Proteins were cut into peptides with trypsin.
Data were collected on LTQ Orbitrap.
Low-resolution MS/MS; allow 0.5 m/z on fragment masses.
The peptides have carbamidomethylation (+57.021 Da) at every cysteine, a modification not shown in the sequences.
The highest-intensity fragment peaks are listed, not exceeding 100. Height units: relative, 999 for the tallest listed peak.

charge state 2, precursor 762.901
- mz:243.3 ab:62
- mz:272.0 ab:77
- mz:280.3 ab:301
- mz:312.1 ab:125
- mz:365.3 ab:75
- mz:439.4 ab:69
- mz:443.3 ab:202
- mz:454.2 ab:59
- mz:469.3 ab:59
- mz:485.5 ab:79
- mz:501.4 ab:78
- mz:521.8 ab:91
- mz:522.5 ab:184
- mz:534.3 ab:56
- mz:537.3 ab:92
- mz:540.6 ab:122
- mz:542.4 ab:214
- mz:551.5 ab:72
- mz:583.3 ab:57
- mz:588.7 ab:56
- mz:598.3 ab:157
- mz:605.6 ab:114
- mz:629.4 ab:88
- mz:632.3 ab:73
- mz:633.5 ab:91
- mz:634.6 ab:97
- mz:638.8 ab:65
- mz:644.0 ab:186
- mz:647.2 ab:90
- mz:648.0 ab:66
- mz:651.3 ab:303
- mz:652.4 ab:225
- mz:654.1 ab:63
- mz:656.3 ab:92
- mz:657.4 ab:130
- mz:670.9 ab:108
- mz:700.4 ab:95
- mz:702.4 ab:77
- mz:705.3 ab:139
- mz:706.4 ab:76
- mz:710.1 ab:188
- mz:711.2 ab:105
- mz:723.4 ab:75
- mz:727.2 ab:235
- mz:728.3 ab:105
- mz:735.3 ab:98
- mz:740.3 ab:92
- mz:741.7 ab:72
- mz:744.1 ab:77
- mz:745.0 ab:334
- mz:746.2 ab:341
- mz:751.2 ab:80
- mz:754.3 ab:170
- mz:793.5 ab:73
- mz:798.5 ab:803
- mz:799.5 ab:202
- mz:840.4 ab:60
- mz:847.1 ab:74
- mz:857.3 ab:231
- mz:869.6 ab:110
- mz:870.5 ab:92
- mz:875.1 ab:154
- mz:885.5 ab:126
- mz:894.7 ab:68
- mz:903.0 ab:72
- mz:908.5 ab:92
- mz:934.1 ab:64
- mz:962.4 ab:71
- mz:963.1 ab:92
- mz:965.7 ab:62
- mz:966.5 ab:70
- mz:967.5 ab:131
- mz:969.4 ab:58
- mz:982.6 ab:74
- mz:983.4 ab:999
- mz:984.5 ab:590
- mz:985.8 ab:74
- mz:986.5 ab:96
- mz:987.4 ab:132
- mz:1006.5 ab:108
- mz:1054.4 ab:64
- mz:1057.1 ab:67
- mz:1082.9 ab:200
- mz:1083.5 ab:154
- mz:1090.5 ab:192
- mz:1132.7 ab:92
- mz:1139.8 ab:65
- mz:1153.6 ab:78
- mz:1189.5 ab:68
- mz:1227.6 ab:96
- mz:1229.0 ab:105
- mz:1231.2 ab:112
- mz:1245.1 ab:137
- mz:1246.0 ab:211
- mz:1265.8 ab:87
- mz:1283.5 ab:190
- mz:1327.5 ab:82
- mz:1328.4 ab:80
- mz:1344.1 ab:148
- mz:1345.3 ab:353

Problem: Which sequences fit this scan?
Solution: IEEAVNAFEELVR(+6)
Probability correct: 0.99

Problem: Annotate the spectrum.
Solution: 983.4 [y8] | 798.5 [y6] | 984.5 [y8 M+1] | 651.3 [y5] | 280.3 [y2] | 727.2 [b7] | 542.4 [b5] | 799.5 [y6 M+1] | 443.3 [b4] | 1082.9 [y9] | 522.5 [y4] | 869.6 [y7] | 728.3 [b7 M+1] | 986.5 [b9-NH3] | 1227.6 [b11-H2O] | 656.3 [b6] | 1132.7 [b10] | 1265.8 [y11-NH3] | 1153.6 [y10] | 243.3 [b2]

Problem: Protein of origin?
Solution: Aspartyl/asparaginyl beta-hydroxylase (Asph, Q8BSY0), residues 340 to 352.

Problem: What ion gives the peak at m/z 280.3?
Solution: m/z 280.3: y2, the last 2 residues (VR), charge 1+.

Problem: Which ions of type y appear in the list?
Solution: y2, y4, y5, y6, y7, y8, y9 and y10.

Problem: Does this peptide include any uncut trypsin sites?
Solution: Zero missed sites.